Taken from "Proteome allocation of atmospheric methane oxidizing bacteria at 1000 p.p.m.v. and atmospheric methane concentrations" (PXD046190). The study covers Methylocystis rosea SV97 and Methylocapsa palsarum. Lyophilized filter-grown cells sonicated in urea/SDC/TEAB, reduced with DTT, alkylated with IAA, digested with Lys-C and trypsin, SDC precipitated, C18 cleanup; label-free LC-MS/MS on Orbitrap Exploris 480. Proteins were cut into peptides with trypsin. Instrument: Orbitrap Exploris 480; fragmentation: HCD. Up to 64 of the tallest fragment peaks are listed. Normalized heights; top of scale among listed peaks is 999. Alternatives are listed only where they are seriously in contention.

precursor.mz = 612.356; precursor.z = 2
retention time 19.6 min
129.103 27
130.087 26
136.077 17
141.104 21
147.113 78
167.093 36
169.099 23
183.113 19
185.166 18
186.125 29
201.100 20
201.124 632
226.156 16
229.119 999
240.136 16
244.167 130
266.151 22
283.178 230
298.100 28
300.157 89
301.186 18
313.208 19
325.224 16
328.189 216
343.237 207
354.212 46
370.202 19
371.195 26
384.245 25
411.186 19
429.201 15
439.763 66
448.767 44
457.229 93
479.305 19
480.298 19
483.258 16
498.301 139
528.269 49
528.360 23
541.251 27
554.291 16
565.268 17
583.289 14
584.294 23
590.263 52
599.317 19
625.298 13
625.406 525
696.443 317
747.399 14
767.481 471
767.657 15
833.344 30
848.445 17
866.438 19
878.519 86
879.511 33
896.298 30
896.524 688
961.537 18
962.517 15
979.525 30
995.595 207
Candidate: DLVEGAPK[Carbamidomethyl]PIK
Est. probability: 20%
Other possibilities: DLVEAGPK[Carbamidomethyl]PIK - 15%; something unlisted - 65%
These differ by one swap of neighbours.
Measured neutral mass: 1222.697 Da
Interpreted peaks, assuming the first:
129.103 27 "y1-H2O"
130.087 26 "y1-NH3"
136.077 17 "unassigned"
141.104 21 "AP-CO internal"
147.113 78 "y1"
167.093 36 "unassigned"
169.099 23 "AP internal"
183.113 19 "unassigned"
185.166 18 "unassigned"
186.125 29 "unassigned"
201.100 20 "unassigned"
201.124 632 "a2"
226.156 16 "unassigned"
229.119 999 "b2"
240.136 16 "unassigned"
244.167 130 "unassigned"
266.151 22 "unassigned"
283.178 230 "PK[Carbamidomethyl] internal"
298.100 28 "unassigned"
300.157 89 "unassigned"
301.186 18 "unassigned"
313.208 19 "unassigned"
325.224 16 "unassigned"
328.189 216 "b3"
343.237 207 "unassigned"
354.212 46 "unassigned"
370.202 19 "unassigned"
371.195 26 "unassigned"
384.245 25 "y7++"
411.186 19 "unassigned"
429.201 15 "unassigned"
439.763 66 "y8-H2O++"
448.767 44 "y8++"
457.229 93 "b4"
479.305 19 "unassigned"
480.298 19 "unassigned"
483.258 16 "unassigned"
498.301 139 "y9++"
528.269 49 "unassigned"
528.360 23 "unassigned"
541.251 27 "unassigned"
554.291 16 "unassigned"
565.268 17 "unassigned"
583.289 14 "unassigned"
584.294 23 "unassigned"
590.263 52 "unassigned"
599.317 19 "unassigned"
625.298 13 "unassigned"
625.406 525 "unassigned"
696.443 317 "unassigned"
747.399 14 "unassigned"
767.481 471 "y7"
767.657 15 "unassigned"
833.344 30 "unassigned"
848.445 17 "unassigned"
866.438 19 "unassigned"
878.519 86 "y8-H2O"
879.511 33 "unassigned"
896.298 30 "unassigned"
896.524 688 "y8"
961.537 18 "unassigned"
962.517 15 "unassigned"
979.525 30 "unassigned"
995.595 207 "y9"